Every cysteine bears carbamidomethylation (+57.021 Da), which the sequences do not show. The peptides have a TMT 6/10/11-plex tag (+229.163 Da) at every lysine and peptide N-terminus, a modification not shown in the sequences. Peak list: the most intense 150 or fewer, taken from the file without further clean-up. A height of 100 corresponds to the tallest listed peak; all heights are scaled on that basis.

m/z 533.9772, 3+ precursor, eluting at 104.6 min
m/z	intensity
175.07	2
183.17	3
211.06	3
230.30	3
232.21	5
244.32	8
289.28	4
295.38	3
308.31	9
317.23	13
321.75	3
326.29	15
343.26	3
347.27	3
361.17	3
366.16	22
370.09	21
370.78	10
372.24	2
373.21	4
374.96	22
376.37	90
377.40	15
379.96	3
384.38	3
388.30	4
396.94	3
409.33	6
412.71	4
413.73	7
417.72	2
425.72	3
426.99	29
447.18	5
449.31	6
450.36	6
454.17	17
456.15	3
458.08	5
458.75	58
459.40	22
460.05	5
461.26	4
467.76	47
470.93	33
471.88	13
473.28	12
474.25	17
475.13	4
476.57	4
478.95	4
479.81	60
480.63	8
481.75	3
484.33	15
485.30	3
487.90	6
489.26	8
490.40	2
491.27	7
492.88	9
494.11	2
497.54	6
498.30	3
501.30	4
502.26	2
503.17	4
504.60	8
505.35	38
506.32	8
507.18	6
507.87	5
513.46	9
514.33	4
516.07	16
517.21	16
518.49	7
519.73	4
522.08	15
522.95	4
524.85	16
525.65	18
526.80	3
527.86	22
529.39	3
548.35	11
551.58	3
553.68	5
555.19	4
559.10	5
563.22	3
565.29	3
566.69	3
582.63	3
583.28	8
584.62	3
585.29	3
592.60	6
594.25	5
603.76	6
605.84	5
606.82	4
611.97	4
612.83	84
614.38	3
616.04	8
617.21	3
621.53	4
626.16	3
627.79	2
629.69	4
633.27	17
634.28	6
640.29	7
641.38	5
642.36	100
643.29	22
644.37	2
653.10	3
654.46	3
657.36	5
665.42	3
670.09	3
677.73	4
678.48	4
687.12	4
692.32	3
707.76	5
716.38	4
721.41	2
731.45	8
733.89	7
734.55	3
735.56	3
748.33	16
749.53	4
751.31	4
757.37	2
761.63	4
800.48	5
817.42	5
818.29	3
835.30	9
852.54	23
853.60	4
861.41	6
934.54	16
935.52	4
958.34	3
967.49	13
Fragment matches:
* 376.37 = y1+
* 505.35 = y2+
* 633.27 = y3+
* 317.23 = y3++
* 748.33 = y4+
* 479.81 = y6++
* 343.26 = b1+
* 474.25 = b2+
* 642.36 = b4+
* 370.09 = b5++
* 852.54 = b6+
* 426.99 = b6++
* 967.49 = b7+
* 484.33 = b7++
* 548.35 = b8++
* 612.83 = b9++
* 470.93 = y6-H2O++
* 377.40 = y1+ M+1
* 475.13 = b2+ M+1
* 506.32 = y2+ M+1
* 634.28 = y3+ M+1
* 643.29 = b4+ M+1
* 853.60 = b6+ M+1
Sequence: LMPAPLN(deam)QEK
Reliability: confident, 99%
Elemental formula: C66[13C]8H124N14[15N]2O20S; Theoretical neutral mass: 1598.9108 Da; Error: -0.6 ppm; Bonds covered: 8 of 9; Protein match: Calnexin 1 (PAPYR_8154, A0ABQ8UFE8); Protein's organism: Paratrimastix pyriformis; Residues the ladder does not order: P3-A4

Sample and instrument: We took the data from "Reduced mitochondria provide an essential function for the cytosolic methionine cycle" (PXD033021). The sample was sourced from Paratrimastix pyriformis. Sample conditions: material: cells; tmt channels: differential centrifugation subcellular fractions (LOPIT). Proteins were proteolysed with trypsin. Mass spectrometer Orbitrap Fusion, fragmentation CID. Fragment m/z values are accurate only to about 0.5.